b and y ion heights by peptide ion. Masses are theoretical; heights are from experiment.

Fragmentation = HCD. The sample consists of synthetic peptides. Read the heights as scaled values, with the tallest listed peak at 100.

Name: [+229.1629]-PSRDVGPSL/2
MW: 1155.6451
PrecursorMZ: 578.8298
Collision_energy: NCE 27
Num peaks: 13
132.102 7 y1
219.134 7 y2
316.187 47 y3
343.195 100 b4^2
373.208 30 y4
392.729 23 b5^2
421.240 20 b6^2
469.766 26 b7^2
472.277 25 y5
513.282 86 b8^2
685.383 27 b4
784.451 9 b5
841.473 21 b6

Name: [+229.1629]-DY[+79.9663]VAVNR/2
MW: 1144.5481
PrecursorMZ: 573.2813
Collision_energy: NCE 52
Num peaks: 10
175.119 87 y1
289.162 24 y2
345.197 100 b1
388.230 10 y3
459.267 12 y4
558.336 5 y5
588.227 77 b2
687.295 33 b3
758.332 13 b4
801.365 4 y6

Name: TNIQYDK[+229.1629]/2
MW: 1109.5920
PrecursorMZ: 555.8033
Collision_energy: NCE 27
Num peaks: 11
216.098 82 b2
329.182 33 b3
376.276 32 y1
391.716 9 y4^2
448.258 23 y5^2
457.241 15 b4
491.303 48 y2
620.304 6 b5
654.366 100 y3
782.425 64 y4
895.509 13 y5

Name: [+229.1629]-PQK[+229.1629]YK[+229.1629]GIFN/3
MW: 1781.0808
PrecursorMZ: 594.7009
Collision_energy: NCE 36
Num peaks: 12
133.061 86 y1
280.129 57 y2
406.773 100 b3^2
455.282 50 b2
488.305 79 b4^2
664.411 79 y7^2
666.934 36 b5^2
695.445 79 b6^2
751.987 79 b7^2
807.493 50 y5
825.521 36 b8^2
970.556 50 y6

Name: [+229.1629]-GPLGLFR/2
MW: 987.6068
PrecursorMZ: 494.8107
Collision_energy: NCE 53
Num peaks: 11
175.119 95 y1
287.192 100 b1
322.187 15 y2
384.244 20 b2
435.271 4 y3
492.293 10 y4
497.328 49 b3
554.350 94 b4
605.377 5 y5
667.434 3 b5
702.430 4 y6

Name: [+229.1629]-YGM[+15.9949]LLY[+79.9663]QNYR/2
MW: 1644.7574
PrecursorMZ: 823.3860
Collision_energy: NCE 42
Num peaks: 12
175.119 100 y1
338.182 50 y2
393.234 57 b1
450.255 54 b2
452.225 21 y3
580.284 15 y4
597.290 22 b3
710.374 16 b4
823.313 11 y5
823.459 8 b5
936.398 11 y6
1049.482 14 y7

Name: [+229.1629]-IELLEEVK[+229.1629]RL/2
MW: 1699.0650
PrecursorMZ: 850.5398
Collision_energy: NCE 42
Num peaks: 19
288.203 11 y2
343.254 66 b1
437.290 3 y5^2
472.297 100 b2
585.381 39 b3
614.895 5 y8^2
645.461 6 y3
698.465 21 b4
706.942 3 b8^2
744.529 15 y4
827.508 16 b5
873.572 16 y5
956.550 15 b6
1002.615 12 y6
1055.619 9 b7
1115.699 14 y7
1228.783 10 y8
1357.825 9 y9
1412.876 7 b8

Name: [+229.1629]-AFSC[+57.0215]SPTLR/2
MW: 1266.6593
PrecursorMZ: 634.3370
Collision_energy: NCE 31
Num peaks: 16
175.119 100 y1
288.203 9 y2
301.207 63 b1
389.251 1 y3
448.276 27 b2
486.303 19 y4
535.308 16 b3
573.336 12 y5
695.338 33 b4
733.366 13 y6
782.370 92 b5
820.398 37 y7
879.423 1 b6
967.467 71 y8
980.471 59 b7
1093.555 33 b8